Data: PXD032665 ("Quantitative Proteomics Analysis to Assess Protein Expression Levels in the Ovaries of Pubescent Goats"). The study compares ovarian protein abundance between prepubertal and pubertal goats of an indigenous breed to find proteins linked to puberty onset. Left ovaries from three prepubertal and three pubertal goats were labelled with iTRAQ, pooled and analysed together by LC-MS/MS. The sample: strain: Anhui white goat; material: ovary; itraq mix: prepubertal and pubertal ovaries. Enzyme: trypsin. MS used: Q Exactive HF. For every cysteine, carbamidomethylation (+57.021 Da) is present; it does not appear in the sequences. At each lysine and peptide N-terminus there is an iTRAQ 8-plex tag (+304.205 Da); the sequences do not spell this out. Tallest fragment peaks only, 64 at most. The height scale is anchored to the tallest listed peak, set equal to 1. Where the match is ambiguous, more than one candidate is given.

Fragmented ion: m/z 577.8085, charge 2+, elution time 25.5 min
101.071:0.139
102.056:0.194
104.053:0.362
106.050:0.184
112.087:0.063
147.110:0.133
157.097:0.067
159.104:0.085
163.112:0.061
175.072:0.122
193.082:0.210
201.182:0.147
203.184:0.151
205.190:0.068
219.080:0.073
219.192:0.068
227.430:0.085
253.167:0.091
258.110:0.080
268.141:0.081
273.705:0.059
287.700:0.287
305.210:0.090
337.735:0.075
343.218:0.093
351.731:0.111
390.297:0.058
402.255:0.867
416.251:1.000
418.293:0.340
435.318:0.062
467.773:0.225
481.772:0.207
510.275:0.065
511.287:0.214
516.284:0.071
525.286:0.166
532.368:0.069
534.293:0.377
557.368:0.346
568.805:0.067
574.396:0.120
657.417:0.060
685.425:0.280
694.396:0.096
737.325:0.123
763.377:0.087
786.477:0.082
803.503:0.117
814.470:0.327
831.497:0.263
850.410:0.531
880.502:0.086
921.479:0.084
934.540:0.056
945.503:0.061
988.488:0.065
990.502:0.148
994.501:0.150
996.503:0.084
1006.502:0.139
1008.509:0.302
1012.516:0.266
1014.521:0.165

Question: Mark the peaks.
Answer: 101.071 Imm-Q | 102.056 Imm-E | 104.053 Imm-M | 106.050 y1 | 112.087 Imm-R-NH3 | 175.072 y2-H2O | 193.082 y2 | 305.210 tag ion | 390.297 a1 | 416.251 b4++ | 418.293 b1 | 481.772 b5++ | 516.284 b6-H2O++ | 525.286 b6++ | 557.368 b2-NH3 | 568.805 precursor-H2O++ | 574.396 b2 | 685.425 b3-NH3 | 737.325 y6 | 803.503 a4 | 814.470 b4-NH3 | 831.497 b4 | 945.503 b5-NH3

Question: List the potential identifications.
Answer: LRQEMSS (highly likely)

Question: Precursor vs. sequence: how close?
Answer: Taking 577.8107 as the calculated m/z, the error equals -3.8 ppm.

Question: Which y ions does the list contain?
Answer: y1, y2 and y6.